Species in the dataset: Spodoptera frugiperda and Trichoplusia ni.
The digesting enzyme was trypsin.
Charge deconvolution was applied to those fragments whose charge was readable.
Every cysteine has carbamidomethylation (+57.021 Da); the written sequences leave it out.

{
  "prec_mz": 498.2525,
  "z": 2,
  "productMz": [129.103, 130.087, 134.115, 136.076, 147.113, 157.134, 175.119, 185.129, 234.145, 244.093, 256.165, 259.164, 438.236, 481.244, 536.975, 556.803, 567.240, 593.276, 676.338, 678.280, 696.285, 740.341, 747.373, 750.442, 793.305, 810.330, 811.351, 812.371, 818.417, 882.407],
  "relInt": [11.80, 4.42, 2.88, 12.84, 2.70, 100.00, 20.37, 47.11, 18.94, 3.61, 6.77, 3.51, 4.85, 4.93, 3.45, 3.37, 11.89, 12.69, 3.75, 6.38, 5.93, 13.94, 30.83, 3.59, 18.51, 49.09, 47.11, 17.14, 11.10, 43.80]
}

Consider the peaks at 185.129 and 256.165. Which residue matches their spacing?
The difference is 71.036, which corresponds to alanine (A), residue mass 71.037.

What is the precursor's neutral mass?
The expression (m/z − 1.00728) × 2 evaluates to 994.490 Da.

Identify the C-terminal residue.
K, lysine.

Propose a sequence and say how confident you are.
IAAFNM(+15.99)ANK
Probability correct: 99%

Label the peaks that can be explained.
157.13 = a2 | 185.13 = b2 | 882.41 = y8 | 740.34 = y6 | 593.28 = y5 | 129.10 = y1-H2O | 818.42 = y8-CH4SO | 256.17 = b3 | 130.09 = y1-NH3 | 676.34 = y6-CH4SO | 147.11 = y1

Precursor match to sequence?
The calculated m/z is 498.2526, so the error is -0.2 ppm.